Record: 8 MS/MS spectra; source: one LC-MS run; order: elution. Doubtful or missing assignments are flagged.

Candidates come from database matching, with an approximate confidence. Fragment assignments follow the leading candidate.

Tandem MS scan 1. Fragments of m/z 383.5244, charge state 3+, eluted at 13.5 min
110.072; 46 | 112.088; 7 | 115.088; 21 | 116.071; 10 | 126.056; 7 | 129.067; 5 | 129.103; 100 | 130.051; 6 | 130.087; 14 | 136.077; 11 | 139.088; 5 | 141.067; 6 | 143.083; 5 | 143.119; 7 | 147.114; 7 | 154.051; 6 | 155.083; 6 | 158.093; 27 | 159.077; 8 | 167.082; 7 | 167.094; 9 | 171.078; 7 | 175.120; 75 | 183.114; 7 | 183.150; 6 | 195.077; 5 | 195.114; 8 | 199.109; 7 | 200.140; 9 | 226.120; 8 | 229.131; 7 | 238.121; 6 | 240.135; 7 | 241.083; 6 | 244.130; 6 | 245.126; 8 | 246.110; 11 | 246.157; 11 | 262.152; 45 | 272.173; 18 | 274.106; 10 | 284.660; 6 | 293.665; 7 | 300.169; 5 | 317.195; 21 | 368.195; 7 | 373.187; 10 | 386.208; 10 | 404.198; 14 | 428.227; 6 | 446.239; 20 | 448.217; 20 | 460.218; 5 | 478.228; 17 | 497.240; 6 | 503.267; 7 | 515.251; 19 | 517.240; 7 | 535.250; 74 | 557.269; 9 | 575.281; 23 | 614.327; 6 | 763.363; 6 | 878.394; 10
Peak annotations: 175.120 is y1 | 262.152 is y2 | 448.217 is y3 | 535.250 is y4 | 763.363 is y6 | 878.394 is y7 | 143.083 is b2 | 386.208 is b4 | 515.251 is b5 | 158.093 is y1-NH3 | 245.126 is y2-NH3 | 517.240 is y4-H2O | 368.195 is b4-H2O | 497.240 is b5-H2O | 115.088 is a2 | 112.088 is imm R-NH3
Putative peptide: AAKDEVSE(cam)SR
Est. probability: 90%

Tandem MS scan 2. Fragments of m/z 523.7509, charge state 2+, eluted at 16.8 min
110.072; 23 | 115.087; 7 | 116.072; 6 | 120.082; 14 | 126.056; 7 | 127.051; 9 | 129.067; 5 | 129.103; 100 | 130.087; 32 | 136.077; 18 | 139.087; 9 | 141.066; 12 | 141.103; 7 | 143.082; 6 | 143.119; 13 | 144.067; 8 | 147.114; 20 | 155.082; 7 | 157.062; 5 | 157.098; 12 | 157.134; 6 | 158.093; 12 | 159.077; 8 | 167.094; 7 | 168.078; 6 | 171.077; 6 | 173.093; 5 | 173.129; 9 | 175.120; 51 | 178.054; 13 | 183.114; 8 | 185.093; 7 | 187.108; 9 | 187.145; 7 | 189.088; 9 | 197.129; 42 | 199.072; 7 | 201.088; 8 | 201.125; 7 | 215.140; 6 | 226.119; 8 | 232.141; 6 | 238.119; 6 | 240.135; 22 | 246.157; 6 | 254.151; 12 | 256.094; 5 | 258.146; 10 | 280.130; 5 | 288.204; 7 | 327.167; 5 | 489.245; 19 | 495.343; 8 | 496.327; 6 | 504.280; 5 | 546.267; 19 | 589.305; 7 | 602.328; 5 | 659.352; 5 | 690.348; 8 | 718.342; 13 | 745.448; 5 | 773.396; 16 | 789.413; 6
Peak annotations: 175.120 is y1 | 489.245 is y3 | 546.267 is y4 | 659.352 is y5 | 773.396 is y6 | 158.093 is y1-NH3 | 199.072 is b2-H2O | 256.094 is b3-H2O | 189.088 is a2
Putative peptide: DTGNIGQE(cam)R
Est. probability: 60%
Not ruled out: D(cam)TGNIGQER (5%); another sequence or form (35%)

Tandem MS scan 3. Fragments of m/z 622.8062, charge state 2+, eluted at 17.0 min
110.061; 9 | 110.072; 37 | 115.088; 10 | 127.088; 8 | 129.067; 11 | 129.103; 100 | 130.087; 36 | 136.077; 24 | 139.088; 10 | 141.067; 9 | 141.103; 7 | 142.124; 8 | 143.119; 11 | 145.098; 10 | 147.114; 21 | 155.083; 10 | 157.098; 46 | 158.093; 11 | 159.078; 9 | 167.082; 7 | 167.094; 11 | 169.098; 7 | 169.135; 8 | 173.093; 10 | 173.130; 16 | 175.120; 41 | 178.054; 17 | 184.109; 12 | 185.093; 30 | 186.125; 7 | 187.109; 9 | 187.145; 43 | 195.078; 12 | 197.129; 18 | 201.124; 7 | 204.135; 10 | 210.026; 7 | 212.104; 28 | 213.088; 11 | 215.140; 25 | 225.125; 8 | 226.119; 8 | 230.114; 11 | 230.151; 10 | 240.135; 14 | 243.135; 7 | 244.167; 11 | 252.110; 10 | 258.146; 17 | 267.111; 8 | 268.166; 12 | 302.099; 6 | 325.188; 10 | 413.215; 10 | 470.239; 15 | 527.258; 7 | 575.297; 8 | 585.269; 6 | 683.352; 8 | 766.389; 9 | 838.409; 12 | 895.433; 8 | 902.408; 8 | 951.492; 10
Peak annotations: 147.114 is y1 | 413.215 is y3 | 527.258 is y4 | 902.408 is y7 | 129.067 is b1 | 230.114 is b2 | 129.103 is y1-H2O | 130.087 is y1-NH3 | 258.146 is y2-H2O | 838.409 is y7-CH4SO | 951.492 is y8-CH4SO | 212.104 is b2-H2O | 325.188 is b3-H2O | 110.072 is imm H
Putative peptide: (cam)-ATLEM(ox)VNHEK
Est. probability: 35%
Not ruled out: another sequence or form (65%)

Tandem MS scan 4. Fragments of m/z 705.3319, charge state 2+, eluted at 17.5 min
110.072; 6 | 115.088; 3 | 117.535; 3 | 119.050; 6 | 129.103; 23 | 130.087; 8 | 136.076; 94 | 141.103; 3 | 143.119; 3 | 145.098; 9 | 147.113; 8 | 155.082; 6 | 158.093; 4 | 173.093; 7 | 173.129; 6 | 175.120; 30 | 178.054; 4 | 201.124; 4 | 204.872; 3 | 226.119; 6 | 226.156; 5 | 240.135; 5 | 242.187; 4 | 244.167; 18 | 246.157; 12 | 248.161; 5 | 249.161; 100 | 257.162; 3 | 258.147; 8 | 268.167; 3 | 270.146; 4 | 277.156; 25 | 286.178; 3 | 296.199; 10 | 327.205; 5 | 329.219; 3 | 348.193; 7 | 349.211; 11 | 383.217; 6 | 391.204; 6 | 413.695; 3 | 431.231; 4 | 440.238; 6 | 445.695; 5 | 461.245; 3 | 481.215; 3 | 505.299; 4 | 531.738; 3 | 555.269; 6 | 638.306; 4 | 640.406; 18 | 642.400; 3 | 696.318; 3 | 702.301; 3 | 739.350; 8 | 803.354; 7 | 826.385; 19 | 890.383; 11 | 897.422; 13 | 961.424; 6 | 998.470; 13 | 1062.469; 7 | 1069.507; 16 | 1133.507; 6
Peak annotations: 175.120 is y1 | 246.157 is y2 | 383.217 is y3 | 555.269 is y4 | 702.301 is y5 | 803.354 is y6 | 890.383 is y7 | 445.695 is y7++ | 961.424 is y8 | 481.215 is y8++ | 1062.469 is y9 | 531.738 is y9++ | 1133.507 is y10 | 277.156 is b2 | 348.193 is b3 | 158.093 is y1-NH3 | 638.306 is y5-CH4SO | 739.350 is y6-CH4SO | 826.385 is y7-CH4SO | 413.695 is y7-CH4SO++ | 897.422 is y8-CH4SO | 998.470 is y9-CH4SO | 1069.507 is y10-CH4SO | 431.231 is b4-H2O | 249.161 is a2 | 145.098 is int. AT-CO | 155.082 is int. AT-H2O | 173.093 is int. AT | 268.167 is int. LAT-H2O | 286.178 is int. LAT | 110.072 is imm H | 136.076 is imm Y
Putative peptide: YLATASTM(ox)D(cam)HAR
Est. probability: 40%
Not ruled out: YLATASTM(ox)DH(cam)AR (35%); another sequence or form (25%)

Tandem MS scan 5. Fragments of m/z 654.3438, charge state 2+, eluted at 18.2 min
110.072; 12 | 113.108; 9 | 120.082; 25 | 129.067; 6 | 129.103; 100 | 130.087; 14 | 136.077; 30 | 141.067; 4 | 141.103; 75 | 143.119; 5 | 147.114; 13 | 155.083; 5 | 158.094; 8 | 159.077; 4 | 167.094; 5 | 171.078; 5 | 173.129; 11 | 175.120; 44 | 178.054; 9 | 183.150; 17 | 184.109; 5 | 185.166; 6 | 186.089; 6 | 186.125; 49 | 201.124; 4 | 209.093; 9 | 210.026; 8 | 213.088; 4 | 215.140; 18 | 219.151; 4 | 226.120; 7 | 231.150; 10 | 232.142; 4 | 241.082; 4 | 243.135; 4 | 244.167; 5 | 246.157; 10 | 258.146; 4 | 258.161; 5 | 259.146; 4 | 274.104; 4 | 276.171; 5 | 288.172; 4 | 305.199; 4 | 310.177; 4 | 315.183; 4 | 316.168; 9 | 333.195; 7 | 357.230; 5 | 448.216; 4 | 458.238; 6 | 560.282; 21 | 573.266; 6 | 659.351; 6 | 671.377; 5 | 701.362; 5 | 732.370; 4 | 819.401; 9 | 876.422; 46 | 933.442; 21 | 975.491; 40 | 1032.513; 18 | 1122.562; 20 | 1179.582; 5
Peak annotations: 175.120 is y1 | 448.216 is y3 | 732.370 is y6 | 819.401 is y7 | 876.422 is y8 | 933.442 is y9 | 1032.513 is y10 | 1179.582 is y11 | 276.171 is b2 | 158.094 is y1-NH3 | 258.161 is b2-H2O | 259.146 is b2-NH3 | 357.230 is b3-H2O | 120.082 is imm F
Putative peptide: KFVGGSGQVSE(cam)R
Est. probability: 75%
Not ruled out: another sequence or form (25%)

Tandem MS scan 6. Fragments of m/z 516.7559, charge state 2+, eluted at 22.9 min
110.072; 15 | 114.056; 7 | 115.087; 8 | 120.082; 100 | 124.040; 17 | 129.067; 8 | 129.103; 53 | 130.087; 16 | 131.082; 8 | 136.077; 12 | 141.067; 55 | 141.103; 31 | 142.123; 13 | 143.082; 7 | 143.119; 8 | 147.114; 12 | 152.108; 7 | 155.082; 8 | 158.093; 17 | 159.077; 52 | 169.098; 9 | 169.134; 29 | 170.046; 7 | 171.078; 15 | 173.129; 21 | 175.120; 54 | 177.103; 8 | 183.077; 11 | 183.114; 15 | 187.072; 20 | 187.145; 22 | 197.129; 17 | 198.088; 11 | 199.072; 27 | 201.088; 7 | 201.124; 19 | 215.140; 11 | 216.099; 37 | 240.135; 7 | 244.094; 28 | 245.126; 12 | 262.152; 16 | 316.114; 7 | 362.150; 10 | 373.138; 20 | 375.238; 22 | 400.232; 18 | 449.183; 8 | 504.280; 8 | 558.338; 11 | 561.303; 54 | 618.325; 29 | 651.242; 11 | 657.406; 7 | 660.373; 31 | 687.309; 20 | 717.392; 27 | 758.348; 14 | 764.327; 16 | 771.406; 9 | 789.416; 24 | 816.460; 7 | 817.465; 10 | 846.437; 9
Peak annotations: 175.120 is y1 | 262.152 is y2 | 375.238 is y3 | 504.280 is y4 | 561.303 is y5 | 660.373 is y6 | 789.416 is y7 | 244.094 is b2 | 373.138 is b3 | 158.093 is y1-NH3 | 245.126 is y2-NH3 | 771.406 is y7-H2O | 216.099 is a2
Putative peptide: (cam)-GEEVGELSR
Est. probability: 35%
Not ruled out: GE(cam)EVGELSR (35%); another sequence or form (30%)

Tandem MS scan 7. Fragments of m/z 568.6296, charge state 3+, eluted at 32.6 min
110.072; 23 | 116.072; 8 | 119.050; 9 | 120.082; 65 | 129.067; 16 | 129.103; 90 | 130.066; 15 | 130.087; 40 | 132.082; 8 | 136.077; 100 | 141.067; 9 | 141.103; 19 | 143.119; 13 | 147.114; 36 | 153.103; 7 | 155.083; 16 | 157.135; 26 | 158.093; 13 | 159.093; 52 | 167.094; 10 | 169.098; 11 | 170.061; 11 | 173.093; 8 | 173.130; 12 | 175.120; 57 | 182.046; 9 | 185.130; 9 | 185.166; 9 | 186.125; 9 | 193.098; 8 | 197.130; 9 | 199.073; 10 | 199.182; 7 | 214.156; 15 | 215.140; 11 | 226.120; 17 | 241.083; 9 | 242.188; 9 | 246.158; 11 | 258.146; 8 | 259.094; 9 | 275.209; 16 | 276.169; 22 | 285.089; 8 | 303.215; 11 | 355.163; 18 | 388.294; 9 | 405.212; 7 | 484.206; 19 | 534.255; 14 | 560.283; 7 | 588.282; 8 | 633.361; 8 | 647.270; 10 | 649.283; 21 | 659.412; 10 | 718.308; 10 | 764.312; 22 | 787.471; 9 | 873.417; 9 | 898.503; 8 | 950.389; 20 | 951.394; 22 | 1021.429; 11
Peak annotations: 147.114 is y1 | 275.209 is y2 | 388.294 is y3 | 659.412 is y5 | 787.471 is y6 | 169.098 is b2 | 226.120 is b3 | 718.308 is b7 | 129.103 is y1-H2O | 130.087 is y1-NH3 | 898.503 is y7-NH3 | 141.103 is a2 | 355.163 is int. PGAE | 484.206 is int. PGAEE | 647.270 is int. PGAEEY | 136.077 is imm Y
Putative peptide: APGAEEYAQQD(cam)VLKK
Est. probability: 75%
Not ruled out: another sequence or form (25%)

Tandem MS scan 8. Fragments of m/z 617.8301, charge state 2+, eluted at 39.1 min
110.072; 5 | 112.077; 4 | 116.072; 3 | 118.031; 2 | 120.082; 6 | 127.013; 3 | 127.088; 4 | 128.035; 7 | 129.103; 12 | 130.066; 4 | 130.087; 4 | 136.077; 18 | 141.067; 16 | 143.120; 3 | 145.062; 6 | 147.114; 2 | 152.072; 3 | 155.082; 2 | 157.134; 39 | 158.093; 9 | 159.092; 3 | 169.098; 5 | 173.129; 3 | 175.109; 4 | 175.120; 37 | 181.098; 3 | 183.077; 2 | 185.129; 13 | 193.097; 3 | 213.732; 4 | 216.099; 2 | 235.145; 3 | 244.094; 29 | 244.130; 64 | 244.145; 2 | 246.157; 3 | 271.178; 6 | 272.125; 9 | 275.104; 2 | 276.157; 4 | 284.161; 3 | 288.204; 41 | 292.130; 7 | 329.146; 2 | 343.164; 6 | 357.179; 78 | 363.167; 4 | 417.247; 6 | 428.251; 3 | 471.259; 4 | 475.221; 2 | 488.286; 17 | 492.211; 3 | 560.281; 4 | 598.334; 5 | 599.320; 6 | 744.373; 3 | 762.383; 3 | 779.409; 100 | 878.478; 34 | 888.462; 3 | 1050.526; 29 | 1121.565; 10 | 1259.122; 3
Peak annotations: 175.120 is y1 | 288.204 is y2 | 417.247 is y3 | 488.286 is y4 | 779.409 is y6 | 878.478 is y7 | 1050.526 is y8 | 1121.565 is y9 | 185.129 is b2 | 357.179 is b3 | 158.093 is y1-NH3 | 271.178 is y2-NH3 | 471.259 is y4-NH3 | 598.334 is y5-H2O | 599.320 is y5-NH3 | 762.383 is y6-NH3 | 157.134 is a2 | 216.099 is int. AD(cam)-CO | 244.094 is int. AD(cam) | 244.130 is int. D(cam)V-CO | 272.125 is int. D(cam)V | 292.130 is int. YQ | 329.146 is int. QAE | 343.164 is int. AD(cam)V | 363.167 is int. YQA | 492.211 is int. YQAE | 136.077 is imm Y
Putative peptide: LAD(cam)VYQAELR
Est. probability: 90%

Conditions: Sample source (organism): Homo sapiens. BAR proximity biotinylation on striatal and midbrain sections; streptavidin magnetic bead capture; in-gel trypsin digestion; LC-MS/MS on Orbitrap Fusion; quantified by MaxQuant LFQ and Scaffold total normalized spectra. Experimental condition: material: post-mortem brain sections (striatum and midbrain, pooled); extract: streptavidin bead capture of BAR-biotinylated proteins. Proteolysis was carried out with trypsin. Instrument = Orbitrap Fusion; fragmentation = HCD.